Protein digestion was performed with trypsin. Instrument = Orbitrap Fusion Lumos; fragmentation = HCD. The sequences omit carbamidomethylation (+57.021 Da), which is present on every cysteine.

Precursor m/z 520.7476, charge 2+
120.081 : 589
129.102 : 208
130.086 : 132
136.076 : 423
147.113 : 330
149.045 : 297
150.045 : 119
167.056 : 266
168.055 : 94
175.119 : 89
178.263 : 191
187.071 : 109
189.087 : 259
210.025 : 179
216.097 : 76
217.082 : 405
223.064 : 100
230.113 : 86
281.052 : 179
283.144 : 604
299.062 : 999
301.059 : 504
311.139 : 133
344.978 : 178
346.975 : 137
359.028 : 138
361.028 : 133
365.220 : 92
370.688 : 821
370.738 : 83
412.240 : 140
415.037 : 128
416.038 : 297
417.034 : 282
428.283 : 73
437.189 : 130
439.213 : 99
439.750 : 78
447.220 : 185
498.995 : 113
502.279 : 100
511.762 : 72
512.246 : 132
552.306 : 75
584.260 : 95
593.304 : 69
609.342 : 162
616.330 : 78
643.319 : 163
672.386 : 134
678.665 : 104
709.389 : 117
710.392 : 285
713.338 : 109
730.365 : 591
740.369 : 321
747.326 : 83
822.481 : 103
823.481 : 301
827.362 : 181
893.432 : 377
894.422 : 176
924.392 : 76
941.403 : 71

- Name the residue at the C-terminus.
  Lysine (K)

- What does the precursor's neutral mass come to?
  1039.481 Da, obtained as 2 × (m/z − 1.00728).

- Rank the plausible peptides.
  FYNNHAFK - probable, 90%

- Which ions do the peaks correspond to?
  283.144 [a2]; 730.365 [y6]; 120.081 [F immonium]; 136.076 [Y immonium]; 893.432 [y7]; 147.113 [y1]; 129.102 [y1-H2O]; 447.220 [y7++]; 311.139 [b2]; 512.246 [parent-NH3++]; 130.086 [y1-NH3]; 437.189 [internal-NNHA]; 713.338 [y6-NH3]; 502.279 [y4]; 365.220 [y3]; 747.326 [b6]; 616.330 [y5]